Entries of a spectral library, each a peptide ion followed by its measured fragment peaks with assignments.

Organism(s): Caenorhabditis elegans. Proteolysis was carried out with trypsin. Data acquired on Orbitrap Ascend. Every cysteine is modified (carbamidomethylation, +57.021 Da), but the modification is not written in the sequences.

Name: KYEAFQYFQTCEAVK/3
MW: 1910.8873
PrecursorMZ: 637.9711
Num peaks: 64
110.0716 68
120.0808 999 imm F
129.1022 184 y1-H2O
130.0860 106 y1-NH3
136.0757 802 imm Y
143.4783 58
147.1128 225 y1
159.0923 54
165.1026 52
175.1195 60
215.1393 72
243.1345 64
246.1816 50 y2
267.1492 249
276.1349 141 int FQ
283.1440 63
295.1440 110
317.2183 80 y3
377.1825 79 int FQT
384.1901 89 b6++
396.1914 61
409.1974 77 y7-H2O++
417.1796 57
438.2516 88
446.2614 57 y4
462.1658 50 int TCEA
465.7225 46 b7++
482.7321 59 y8-H2O++
483.2232 66 y8-NH3++
491.7366 58 y8++
492.2461 194 b4
511.7871 70
516.2427 51
576.3151 68
585.3215 525
606.2911 184 y5
631.9750 51
632.3035 76
656.3417 107
671.6906 61
695.3671 51
707.3397 655 y6
720.3724 50
744.3466 158
750.3444 108 b6-NH3
763.3666 109
767.3719 602 b6
774.4526 140
817.3871 130 y7-H2O
818.3716 279 y7-NH3
833.4559 77
835.3979 619 y7
857.4275 88
875.4993 255
902.4380 62 a7
912.4249 66 b7-H2O
913.4117 89 b7-NH3
930.4352 591 b7
947.4306 72
964.4563 63 y8-H2O
982.4672 418 y8
1031.4746 86
1077.5068 111 b8
1145.5281 210 y9
How sure: secure